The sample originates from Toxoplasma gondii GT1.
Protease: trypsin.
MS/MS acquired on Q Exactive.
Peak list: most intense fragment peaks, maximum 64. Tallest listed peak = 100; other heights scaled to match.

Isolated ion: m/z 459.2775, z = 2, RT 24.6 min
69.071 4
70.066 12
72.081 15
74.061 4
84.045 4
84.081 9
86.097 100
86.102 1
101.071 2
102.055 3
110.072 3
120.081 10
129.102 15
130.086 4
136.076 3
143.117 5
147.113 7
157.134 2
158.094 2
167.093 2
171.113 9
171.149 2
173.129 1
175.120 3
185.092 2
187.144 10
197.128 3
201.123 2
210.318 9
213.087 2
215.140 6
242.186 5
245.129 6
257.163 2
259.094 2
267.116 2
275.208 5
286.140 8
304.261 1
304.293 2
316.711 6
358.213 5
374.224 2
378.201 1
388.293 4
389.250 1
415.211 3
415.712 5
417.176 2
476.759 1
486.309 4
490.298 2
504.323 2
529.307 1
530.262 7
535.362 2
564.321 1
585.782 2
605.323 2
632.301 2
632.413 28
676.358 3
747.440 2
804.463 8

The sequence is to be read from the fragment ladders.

The uncharged mass of the precursor at m/z 459.2775 (2+) is 916.540 Da.

Start at 19.018 (water plus a proton) and follow the y series from the C-terminus:
y1 147.113: +128.095 = K
y2 275.208: +128.095 = K
y3 388.293: +113.085 = L/I
y4 535.362: +147.069 = F
y5 632.413: +97.051 = P
y6 747.440: +115.027 = D
y7 804.463: +57.023 = G
Gap between the last y ion and the whole peptide (MH+): 113.08 = L/I

Take a proton (1.007) as the start and read the b series from the N-terminus:
b2 171.113: +170.106 = a gap that could be A + V, or G + L/I
b3 286.140: +115.027 = D
b5 530.262: +244.122 = a gap that could be F + P, or L/I + M
From the last b ion to the whole peptide (MH+, less water): 369.28 = an unassigned stretch

matched_peptide = IGDPFLKK; calculated_mass = 916.538 Da. The mass differences alone cannot distinguish L from I.

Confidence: 99%
Fragment ions: 70.066 -> immonium P; 84.081 -> immonium K-NH3; 86.097 -> immonium L/I; 120.081 -> immonium F; 129.102 -> y1-H2O; 130.086 -> y1-NH3; 143.117 -> a2; 147.113 -> y1; 171.113 -> b2; 185.092 -> int DP-CO; 213.087 -> int DP; 242.186 -> int LK; 245.129 -> int PF; 275.208 -> y2; 286.140 -> b3; 316.711 -> y5^2; 358.213 -> int PFL; 374.224 -> y6^2; 388.293 -> y3; 417.176 -> int GDPF; 486.309 -> int PFLK; 530.262 -> b5; 535.362 -> y4; 632.413 -> y5; 747.440 -> y6; 804.463 -> y7